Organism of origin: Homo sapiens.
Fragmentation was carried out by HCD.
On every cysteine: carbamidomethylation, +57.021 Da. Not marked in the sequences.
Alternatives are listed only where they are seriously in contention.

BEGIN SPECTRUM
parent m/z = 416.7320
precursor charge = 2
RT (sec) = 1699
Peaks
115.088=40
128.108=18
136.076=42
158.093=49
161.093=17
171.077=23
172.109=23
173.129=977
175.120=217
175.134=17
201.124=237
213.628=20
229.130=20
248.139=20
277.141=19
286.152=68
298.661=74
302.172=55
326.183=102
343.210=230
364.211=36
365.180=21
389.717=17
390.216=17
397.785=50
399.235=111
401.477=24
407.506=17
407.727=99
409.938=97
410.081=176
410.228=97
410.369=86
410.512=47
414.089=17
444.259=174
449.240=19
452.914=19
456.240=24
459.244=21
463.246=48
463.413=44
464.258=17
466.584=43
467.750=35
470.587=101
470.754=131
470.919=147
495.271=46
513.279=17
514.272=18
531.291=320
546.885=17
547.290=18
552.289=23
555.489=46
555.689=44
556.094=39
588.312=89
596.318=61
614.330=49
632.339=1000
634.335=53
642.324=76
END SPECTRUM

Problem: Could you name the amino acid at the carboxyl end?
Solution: R, that is, arginine.

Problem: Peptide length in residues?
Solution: 8 residues in total.

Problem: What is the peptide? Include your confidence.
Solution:
1) SLTSTPAR (99%)

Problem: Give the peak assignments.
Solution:
158.093  y1-NH3
173.129  a2
175.120  y1
201.124  b2
213.628  y4-H2O(2+)
229.130  y2-NH3
302.172  b3
326.183  y3-NH3
343.210  y3
364.211  y7-H2O(2+)
407.727  precursor-H2O(2+)
444.259  y4
513.279  y5-H2O
531.291  y5
614.330  y6-H2O
632.339  y6

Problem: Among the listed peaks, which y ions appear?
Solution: y1, y3, y4, y5 and y6.

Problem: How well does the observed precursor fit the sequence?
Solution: With a calculated m/z of 416.7298, the error comes to +5.3 ppm.

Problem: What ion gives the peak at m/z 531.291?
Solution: The signal at m/z 531.291 is annotated y5: the last 5 residues (STPAR), charge 1+.